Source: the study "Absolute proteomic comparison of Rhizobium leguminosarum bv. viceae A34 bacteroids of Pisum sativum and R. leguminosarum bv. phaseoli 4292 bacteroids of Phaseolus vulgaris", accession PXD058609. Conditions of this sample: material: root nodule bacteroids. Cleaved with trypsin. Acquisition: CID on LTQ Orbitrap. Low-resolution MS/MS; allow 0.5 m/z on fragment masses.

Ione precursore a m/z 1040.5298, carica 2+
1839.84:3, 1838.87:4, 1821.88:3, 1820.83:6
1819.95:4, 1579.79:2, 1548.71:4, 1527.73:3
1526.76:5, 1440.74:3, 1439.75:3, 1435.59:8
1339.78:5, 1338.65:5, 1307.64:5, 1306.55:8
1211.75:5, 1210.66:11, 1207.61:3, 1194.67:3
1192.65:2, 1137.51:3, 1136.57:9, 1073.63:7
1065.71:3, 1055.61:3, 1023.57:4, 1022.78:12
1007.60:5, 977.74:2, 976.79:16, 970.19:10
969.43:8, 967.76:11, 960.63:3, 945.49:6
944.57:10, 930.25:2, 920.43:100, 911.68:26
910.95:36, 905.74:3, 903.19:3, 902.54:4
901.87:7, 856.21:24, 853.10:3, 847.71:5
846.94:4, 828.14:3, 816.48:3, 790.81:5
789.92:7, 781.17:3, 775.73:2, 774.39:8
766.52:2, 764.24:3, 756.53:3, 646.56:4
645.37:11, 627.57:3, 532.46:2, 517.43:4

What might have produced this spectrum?
AAVPSGASTGAHEAVELRDGGK
Match confidence: high, 99%

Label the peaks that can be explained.
645.37 = y6; 774.39 = y7; 944.57 = y9; 1073.63 = y10; 1210.66 = y11; 1338.65 = y13; 1439.75 = y14; 1526.76 = y15; 1838.87 = y19; 920.43 = y19(2+); 1007.60 = b12; 1136.57 = b13; 1207.61 = b14; 1306.55 = b15; 1435.59 = b16; 1548.71 = b17; 1819.95 = b19; 967.76 = b21(2+); 1055.61 = y10-18; 1192.65 = y11-18; 1579.79 = y16-18; 1820.83 = y19-18; 910.95 = b19(2+) or y19-18(2+); 646.56 = y6 isotope; 945.49 = y9 isotope; 1137.51 = b13 isotope; 1211.75 = y11 isotope; 1307.64 = b15 isotope; 1339.78 = y13 isotope; 1440.74 = y14 isotope; 1527.73 = y15 isotope; 1839.84 = y19 isotope

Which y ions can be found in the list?
y6, y7, y9, y10, y11, y13, y14, y15 and y19.